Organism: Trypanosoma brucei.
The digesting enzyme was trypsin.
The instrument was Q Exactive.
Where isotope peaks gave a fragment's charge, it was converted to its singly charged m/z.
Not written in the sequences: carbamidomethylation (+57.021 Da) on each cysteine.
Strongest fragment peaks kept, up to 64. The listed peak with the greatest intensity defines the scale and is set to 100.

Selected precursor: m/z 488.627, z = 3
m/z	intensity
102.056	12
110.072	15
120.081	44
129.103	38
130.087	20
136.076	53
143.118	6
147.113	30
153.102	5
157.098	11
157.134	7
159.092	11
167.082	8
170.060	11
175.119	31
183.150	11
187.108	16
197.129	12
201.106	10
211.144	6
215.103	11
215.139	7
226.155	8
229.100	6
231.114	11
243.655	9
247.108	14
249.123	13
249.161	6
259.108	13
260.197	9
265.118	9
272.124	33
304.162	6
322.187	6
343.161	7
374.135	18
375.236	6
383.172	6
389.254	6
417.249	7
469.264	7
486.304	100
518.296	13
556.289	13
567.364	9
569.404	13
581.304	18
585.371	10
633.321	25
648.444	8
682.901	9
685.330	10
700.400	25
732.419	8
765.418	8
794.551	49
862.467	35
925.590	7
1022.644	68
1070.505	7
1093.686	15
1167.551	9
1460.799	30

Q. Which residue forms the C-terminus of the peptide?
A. Lysine [K].

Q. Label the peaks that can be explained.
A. 147.113 (y1 +K), 260.197 (y2 +L), 569.404 (y5 +PVL), 794.551 (y7 +PK), 925.590 (y8 +M), 1022.644 (y9 +P), 1093.686 (y10 +A), 682.901 (y13++ +GDV), 157.098 (b2 +VG), 272.124 (b3 +D), 130.087 (y1-NH3), 129.103 (a2), 343.161 (GDVA internal), 648.444 (PKPVLL internal)

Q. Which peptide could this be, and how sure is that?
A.
* VGDVAPMPKPVLLK: 0.99

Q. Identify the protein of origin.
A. CS domain-containing protein (Tb11.01.7120, Q381N7), residues 46 to 59.

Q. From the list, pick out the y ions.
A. y1, y2, y5, y7, y8, y9, y10 and y13.

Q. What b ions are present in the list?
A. b2 and b3.